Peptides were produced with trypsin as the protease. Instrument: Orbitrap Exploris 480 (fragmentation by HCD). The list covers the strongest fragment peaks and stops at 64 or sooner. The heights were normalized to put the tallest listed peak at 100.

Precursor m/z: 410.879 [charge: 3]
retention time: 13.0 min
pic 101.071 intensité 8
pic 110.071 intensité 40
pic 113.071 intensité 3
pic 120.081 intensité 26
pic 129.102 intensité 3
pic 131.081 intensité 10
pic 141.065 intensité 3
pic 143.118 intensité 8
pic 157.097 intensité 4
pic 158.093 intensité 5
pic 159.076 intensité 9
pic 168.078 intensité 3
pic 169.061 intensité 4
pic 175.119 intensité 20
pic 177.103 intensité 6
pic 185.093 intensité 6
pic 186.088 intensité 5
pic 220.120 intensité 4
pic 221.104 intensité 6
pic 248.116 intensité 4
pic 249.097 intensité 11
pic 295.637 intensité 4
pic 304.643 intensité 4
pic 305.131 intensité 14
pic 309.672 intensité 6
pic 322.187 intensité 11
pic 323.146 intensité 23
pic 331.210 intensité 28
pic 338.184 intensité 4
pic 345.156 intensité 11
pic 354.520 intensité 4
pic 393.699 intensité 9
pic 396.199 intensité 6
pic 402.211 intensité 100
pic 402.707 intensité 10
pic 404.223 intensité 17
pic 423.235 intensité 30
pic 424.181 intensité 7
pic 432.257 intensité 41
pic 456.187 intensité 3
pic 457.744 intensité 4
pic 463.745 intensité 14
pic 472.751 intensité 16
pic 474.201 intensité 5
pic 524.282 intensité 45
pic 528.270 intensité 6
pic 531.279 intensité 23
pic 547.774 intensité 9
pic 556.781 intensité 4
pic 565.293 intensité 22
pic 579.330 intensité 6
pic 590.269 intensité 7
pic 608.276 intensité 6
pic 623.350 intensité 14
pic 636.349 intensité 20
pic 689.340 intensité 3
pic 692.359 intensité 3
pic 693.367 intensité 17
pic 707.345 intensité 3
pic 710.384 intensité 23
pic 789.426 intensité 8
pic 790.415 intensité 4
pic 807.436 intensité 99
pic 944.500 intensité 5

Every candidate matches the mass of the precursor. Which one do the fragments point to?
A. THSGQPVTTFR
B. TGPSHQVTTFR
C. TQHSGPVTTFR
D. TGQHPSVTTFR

The peptide is TGQHPSVTTFR (D). Matched ions (b and y): 9 for A, 10 for B, 9 for C and 15 for D.

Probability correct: 0.99
Identified fragments: 101.071 = Q immonium, 110.071 = H immonium, 120.081 = F immonium, 131.081 = a2, 141.065 = b2-18, 157.097 = internal-PS-28, 158.093 = y1-17, 159.076 = b2, 175.119 = y1, 185.093 = internal-PS, 295.637 = b6-18^2, 304.643 = b6^2, 322.187 = y2, 323.146 = internal-GQH, 404.223 = y7^2, 423.235 = y3, 463.745 = y8-18^2, 472.751 = y8^2, 524.282 = y4, 528.270 = y9-17^2, 556.781 = y10-17^2, 565.293 = y10^2, 590.269 = b6-18, 608.276 = b6, 623.350 = y5, 689.340 = b7-18, 707.345 = b7, 710.384 = y6, 789.426 = y7-18, 790.415 = y7-17, 807.436 = y7, 944.500 = y8
Likely co-fragmented peptide: QGGFTGVR, charge 2, m/z 411.22; its peaks: 186.088 = b2, 331.210 = y3, 432.257 = y4, 636.349 = y6, 693.367 = y7